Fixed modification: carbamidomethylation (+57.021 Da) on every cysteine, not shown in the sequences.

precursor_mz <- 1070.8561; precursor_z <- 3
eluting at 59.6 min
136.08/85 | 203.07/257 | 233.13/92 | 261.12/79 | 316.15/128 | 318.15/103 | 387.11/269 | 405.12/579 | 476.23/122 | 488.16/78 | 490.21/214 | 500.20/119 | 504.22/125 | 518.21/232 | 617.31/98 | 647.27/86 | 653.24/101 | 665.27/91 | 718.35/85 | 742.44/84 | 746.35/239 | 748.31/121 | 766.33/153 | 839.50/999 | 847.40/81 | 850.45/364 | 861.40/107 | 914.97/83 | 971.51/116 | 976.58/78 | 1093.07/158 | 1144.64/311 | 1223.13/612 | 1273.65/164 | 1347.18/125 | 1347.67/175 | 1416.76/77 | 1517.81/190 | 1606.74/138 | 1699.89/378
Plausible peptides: {"SDSDIFTPYGWLEPWSGQPAHPPLNLSAK": "99%"}
Elemental formula: C149H212N36O44 | Mass error: +0.2 ppm | Matched intensity: 85% | Measured neutral mass: 3209.546 Da | Order not shown by the fragments: S1-D2, S3-D4, P8-Y9, G10-W11, P14-W15, S16-Q18, P19-H21, P23-K29
Peak labels: y7 = 742.44; y8 = 839.50; y11 = 1144.64; y14 = 1416.76; y16 = 1699.89; y16++ = 850.45; y17++ = 914.97; y18++ = 971.51; y20++ = 1093.07; y22++ = 1223.13; y23++ = 1273.65; y24++ = 1347.18; b2 = 203.07; b4 = 405.12; b5 = 518.21; b6 = 665.27; b7 = 766.33; b4-H2O = 387.11; b5-H2O = 500.20; b6-H2O = 647.27; b7-H2O = 748.31; a5 = 490.21; int(PY-CO) = 233.13; int(PY) = 261.12; int(SDI) = 316.15; int(PYG) = 318.15; int(PYGW) = 504.22; int(PYGWL) = 617.31; int(PYGWLE) = 746.35; imm Y = 136.08

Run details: The sample material stems from Homo sapiens. Proteins were subjected to digestion with trypsin. Peptide fragmentation: HCD.